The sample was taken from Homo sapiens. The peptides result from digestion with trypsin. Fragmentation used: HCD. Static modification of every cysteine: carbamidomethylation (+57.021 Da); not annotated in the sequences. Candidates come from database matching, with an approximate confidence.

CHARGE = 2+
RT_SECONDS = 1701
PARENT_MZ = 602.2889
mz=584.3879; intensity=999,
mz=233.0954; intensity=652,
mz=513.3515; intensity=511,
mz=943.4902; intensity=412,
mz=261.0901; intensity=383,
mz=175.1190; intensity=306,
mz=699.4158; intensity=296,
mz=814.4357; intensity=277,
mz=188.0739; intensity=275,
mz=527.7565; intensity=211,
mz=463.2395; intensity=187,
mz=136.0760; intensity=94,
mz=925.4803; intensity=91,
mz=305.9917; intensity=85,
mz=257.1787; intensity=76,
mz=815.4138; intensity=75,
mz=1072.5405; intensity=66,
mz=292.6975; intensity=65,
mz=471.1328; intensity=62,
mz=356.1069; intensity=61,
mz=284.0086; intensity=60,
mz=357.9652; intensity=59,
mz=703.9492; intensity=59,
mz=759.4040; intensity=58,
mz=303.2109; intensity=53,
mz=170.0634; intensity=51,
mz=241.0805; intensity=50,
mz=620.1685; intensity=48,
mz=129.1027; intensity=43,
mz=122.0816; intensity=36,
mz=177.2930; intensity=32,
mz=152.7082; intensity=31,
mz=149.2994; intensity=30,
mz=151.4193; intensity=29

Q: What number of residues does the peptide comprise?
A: Its length is 10 residues.

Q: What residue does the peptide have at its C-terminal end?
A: That is arginine (R).

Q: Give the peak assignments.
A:
175.1190 y1 +R
303.2109 y2 +K
513.3515 y4 +PI
584.3879 y5 +A
292.6975 y5 2+
699.4158 y6 +D
814.4357 y7 +D
943.4902 y8 +E
261.0901 b2 +ME
925.4803 y8-H2O
463.2395 y8-H2O 2+
527.7565 y9-H2O 2+
233.0954 a2

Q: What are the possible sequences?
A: MEEDDAPIKR
Est. probability: 99%

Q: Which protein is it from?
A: E3 ubiquitin-protein ligase RNF144A (RNF144A, P50876), residues 175 to 184.

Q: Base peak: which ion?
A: Ion y5 is the peak at m/z 584.3879: the last 5 residues (APIKR), charge 1+.